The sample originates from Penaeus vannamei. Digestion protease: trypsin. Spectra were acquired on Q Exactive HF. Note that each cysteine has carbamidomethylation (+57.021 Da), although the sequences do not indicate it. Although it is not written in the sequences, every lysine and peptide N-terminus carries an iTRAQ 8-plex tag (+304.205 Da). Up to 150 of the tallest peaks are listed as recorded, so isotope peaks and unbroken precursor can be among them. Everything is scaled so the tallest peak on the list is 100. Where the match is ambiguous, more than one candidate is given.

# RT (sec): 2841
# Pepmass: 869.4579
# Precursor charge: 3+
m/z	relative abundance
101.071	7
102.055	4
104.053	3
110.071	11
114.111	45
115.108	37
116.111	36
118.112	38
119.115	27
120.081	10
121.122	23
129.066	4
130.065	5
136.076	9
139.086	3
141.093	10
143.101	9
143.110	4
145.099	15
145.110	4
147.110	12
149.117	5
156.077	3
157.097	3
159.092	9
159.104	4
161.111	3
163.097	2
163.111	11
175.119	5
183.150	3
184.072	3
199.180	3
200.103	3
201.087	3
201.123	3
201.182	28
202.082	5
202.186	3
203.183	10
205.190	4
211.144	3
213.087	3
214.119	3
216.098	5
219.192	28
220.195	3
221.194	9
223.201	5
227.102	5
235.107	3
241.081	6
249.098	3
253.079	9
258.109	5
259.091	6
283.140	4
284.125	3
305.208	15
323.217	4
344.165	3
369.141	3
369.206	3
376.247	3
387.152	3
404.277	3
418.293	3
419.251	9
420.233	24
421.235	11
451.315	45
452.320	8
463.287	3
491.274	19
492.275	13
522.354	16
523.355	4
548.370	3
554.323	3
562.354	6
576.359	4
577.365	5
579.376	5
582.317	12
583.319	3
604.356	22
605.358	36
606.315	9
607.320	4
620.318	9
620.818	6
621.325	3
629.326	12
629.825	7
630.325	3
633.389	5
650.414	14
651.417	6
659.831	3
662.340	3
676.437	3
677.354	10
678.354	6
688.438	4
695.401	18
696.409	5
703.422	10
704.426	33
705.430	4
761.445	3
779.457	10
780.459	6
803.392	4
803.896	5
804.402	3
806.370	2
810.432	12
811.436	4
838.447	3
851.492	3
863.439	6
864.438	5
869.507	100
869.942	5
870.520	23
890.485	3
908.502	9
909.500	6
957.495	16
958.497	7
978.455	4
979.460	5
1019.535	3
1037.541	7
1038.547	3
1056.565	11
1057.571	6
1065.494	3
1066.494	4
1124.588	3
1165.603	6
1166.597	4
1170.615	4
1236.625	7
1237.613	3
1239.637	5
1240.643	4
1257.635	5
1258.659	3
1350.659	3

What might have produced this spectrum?
NYIN(deam)FVNSLAGAEEEQAK
Posterior probability: 0.99
Close rivals: none

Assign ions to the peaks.
101.07 = imm. Q, 102.06 = imm. E, 114.11 = reporter ion, 115.11 = reporter ion, 116.11 = reporter ion, 118.11 = reporter ion, 119.12 = reporter ion, 121.12 = reporter ion, 136.08 = imm. Y, 200.10 = internal-AGA, 258.11 = internal-GAE, 369.14 = internal-EEQ-H2O, 387.15 = internal-EEQ, 419.25 = b1, 451.32 = y1, 452.32 = y1 iso1, 522.35 = y2, 523.36 = y2 iso1, 554.32 = a2, 582.32 = b2, 583.32 = b2 iso1, 633.39 = y3-NH3, 650.41 = y3, 651.42 = y3 iso1, 695.40 = b3, 696.41 = b3 iso1, 761.45 = y4-H2O, 779.46 = y4, 780.46 = y4 iso1, 810.43 = b4, 811.44 = b4 iso1, 863.44 = precursor-H2O^3, 890.49 = y5-H2O, 908.50 = y5, 909.50 = y5 iso1, 957.50 = b5, 958.50 = b5 iso1, 1019.54 = y6-H2O, 1037.54 = y6, 1038.55 = y6 iso1, 1056.57 = b6, 1057.57 = b6 iso1, 1165.60 = y8, 1166.60 = y8 iso1, 1170.62 = b7, 1236.63 = y9, 1239.64 = b8-H2O, 1240.64 = b8-H2O iso1, 1257.64 = b8